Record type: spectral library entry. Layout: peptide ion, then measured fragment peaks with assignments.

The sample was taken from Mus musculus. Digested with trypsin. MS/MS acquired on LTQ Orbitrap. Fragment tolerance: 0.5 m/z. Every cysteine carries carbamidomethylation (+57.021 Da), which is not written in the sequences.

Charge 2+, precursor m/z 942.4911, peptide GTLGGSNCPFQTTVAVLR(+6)
294.35(97) (y(2))
393.34(112) (y(3))
464.34(262) (y(4))
465.31(38) (y(4) iso1)
552.16(56)
563.49(93) (y(5))
569.48(45)
570.44(71) (b(7)-17)
664.50(188) (y(6))
694.38(47)
711.11(51)
712.35(120)
713.38(46)
729.28(120) (b(8)-18)
730.21(66)
747.38(60) (b(8))
765.45(227) (y(7))
766.50(50) (y(7) iso1)
798.36(70)
806.88(144) (y(15)(2+))
807.55(64)
854.64(58)
863.64(243) (y(16)(2+))
878.30(43)
893.57(84) (y(8))
899.59(50)
911.72(48)
915.32(45)
924.78(515)
925.61(112)
926.49(54)
933.53(188) (precursor-18(2+))
973.54(49) (b(10)-18)
1084.44(45)
1102.54(56) (b(11)-17)
1119.28(53)
1120.47(44)
1137.58(1000) (y(10))
1138.71(289) (y(10) iso1)
1202.49(38) (b(12)-18)
1297.24(64)
1297.91(287) (y(11))
1298.80(107) (y(11) iso1)
1384.41(56)
1385.49(73)
1402.41(129)
1403.57(96)
1411.70(123) (y(12))
1412.91(62)
1420.39(65)
1455.53(60)
1473.69(50) (b(15)-18)
1474.46(39)
1491.79(62) (b(15))
1498.65(69) (y(13))
1554.57(52)
1555.68(70) (y(14))
1572.71(118) (b(16)-18)
1573.66(50)
1590.53(129) (b(16))
1591.80(67)
1685.44(44)
1686.71(63) (b(17)-17)
1703.55(62)
Confidence in the match: 0.99

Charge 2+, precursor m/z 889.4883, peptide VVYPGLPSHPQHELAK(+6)
318.26(39)
367.22(21)
485.36(20)
529.88(22)
547.33(67)
575.36(100) (y(10)(2+))
584.37(22)
589.38(40)
597.43(36)
601.34(26) (a(6))
603.09(24)
629.32(107) (b(6))
631.91(25) (y(11)(2+))
632.83(44)
641.91(23)
660.32(33) (y(12)(2+))
672.53(23)
700.00(77)
708.90(1000) (y(13)(2+))
714.46(23)
744.49(70)
745.44(53)
763.91(29)
777.90(22)
781.41(114) (y(14)-18(2+))
790.39(298) (y(14)(2+))
798.57(27)
799.57(49)
810.44(21) (y(7)-18)
813.36(117) (b(8))
814.14(39)
816.49(180)
817.56(158)
822.39(40)
827.92(52)
828.55(125) (y(7))
843.79(35)
844.76(41)
845.92(46)
846.68(52)
852.21(46)
853.26(93)
858.44(27)
862.65(22)
870.49(127)
871.41(187)
872.46(104)
873.71(42)
875.69(39)
876.55(25)
915.26(21)
950.44(79) (b(9))
965.46(27) (y(8))
997.59(20)
1015.57(21)
1052.62(36) (y(9))
1131.69(47)
1149.55(483) (y(10))
1150.53(46) (y(10) iso1)
1193.47(21)
1319.58(33) (y(12))
1416.81(87) (y(13))
1417.85(24) (y(13) iso1)
1441.59(27) (b(13))
Confidence in the match: 0.99

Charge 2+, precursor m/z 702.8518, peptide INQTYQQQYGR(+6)
238.27(131) (y(2))
356.22(64) (b(3))
400.76(42)
401.41(276) (y(3))
439.30(53) (b(4)-18)
440.37(43)
457.28(74) (b(4))
529.32(323) (y(4))
580.41(374) (y(9)-18(2+))
585.21(49)
589.36(415) (y(9)(2+))
591.76(38)
594.60(34)
602.42(118) (b(5)-18)
603.33(54)
620.25(122) (b(5))
628.92(34)
637.60(74)
640.49(54)
646.28(197) (y(10)(2+))
649.56(34)
657.44(422) (y(5))
658.53(73) (y(5) iso1)
665.91(50)
666.97(47)
671.77(91)
676.03(55)
676.82(57)
678.56(42)
679.53(65)
680.63(181)
681.63(42)
682.68(39)
683.88(91)
684.71(123)
685.32(534)
686.13(236)
687.70(113)
690.40(174)
691.20(209)
692.19(205)
693.76(1000) (precursor-18(2+))
694.51(340)
713.27(55)
730.37(58) (b(6)-18)
731.46(48)
748.41(137) (b(6))
768.50(48) (y(6)-17)
785.42(651) (y(6))
859.42(48) (b(7)-17)
876.46(119) (b(7))
947.87(71)
948.57(495) (y(7))
969.40(33)
987.56(98) (b(8)-17)
1004.40(105) (b(8))
1049.52(542) (y(8))
1149.62(52) (b(9)-18)
1150.56(132) (b(9)-17)
1160.69(55)
1167.56(196) (b(9))
1177.55(227) (y(9))
1224.57(70) (b(10))
1302.58(81)
Confidence in the match: 0.99